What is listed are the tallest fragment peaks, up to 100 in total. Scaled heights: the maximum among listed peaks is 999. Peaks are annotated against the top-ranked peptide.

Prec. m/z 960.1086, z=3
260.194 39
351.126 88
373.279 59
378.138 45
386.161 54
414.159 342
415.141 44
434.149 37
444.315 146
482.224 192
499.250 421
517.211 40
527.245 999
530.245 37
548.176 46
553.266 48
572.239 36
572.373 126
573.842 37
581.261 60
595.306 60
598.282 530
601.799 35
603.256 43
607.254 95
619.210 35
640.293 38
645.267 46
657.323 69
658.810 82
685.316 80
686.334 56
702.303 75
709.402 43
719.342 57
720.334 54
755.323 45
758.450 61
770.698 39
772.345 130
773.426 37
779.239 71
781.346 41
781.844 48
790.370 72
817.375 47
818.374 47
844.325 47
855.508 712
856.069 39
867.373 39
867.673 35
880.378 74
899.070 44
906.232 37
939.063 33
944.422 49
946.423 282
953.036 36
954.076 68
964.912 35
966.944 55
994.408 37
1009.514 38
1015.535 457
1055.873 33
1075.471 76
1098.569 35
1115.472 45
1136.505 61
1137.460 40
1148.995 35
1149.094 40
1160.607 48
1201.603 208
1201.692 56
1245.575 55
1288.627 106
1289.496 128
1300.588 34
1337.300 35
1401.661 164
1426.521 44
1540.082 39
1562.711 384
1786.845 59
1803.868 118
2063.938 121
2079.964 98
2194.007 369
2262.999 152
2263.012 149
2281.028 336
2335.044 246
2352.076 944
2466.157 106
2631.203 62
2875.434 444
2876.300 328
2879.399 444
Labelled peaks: 260.194 -> y2 | 373.279 -> y3 | 444.315 -> y4 | 572.373 -> y5 | 758.450 -> y6 | 855.508 -> y7 | 1015.535 -> y8 | 1201.603 -> y10 | 1288.627 -> y11 | 1562.711 -> y13 | 781.844 -> y13 2+ | 817.375 -> y14 2+ | 1803.868 -> y16 | 966.944 -> y17 2+ | 2079.964 -> y18 | 2194.007 -> y19 | 2281.028 -> y20 | 2352.076 -> y21 | 414.159 -> b4 | 527.245 -> b5 | 598.282 -> b6 | 685.316 -> b7 | 946.423 -> b9 | 1075.471 -> b10 | 1245.575 -> b12 | 1786.845 -> y16-NH3 | 2263.012 -> y20-H2O | 2335.044 -> y21-NH3 | 581.261 -> b6-NH3 | 781.346 -> b8-H2O | 1115.472 -> b11-NH3 | 499.250 -> a5 | 657.323 -> a7 | 709.402 -> internal PWQAIL
Peptide call: [Gln->pyro-Glu]-QSTNIASNFEGLAC[Carbamidomethyl]NSGEC[Carbamidomethyl]PWQAILK
Estimated confidence: 0.99
Modified residues: cyclisation to pyroglutamate on the N-terminus, carbamidomethylation on C14 and carbamidomethylation on C19
Molecular formula: C123H188N34O42S2
Theoretical neutral mass: 2877.3062 Da
Precursor mass error: -0.8 ppm
Intensity explained: 62%
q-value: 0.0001
Order not fixed by the main ion series: Q1-N4, G11-L12, C14-N15, G17-E18, L25-K26

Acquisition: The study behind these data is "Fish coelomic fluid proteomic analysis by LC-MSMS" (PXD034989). The protease here was trypsin. Spectra from timsTOF Pro.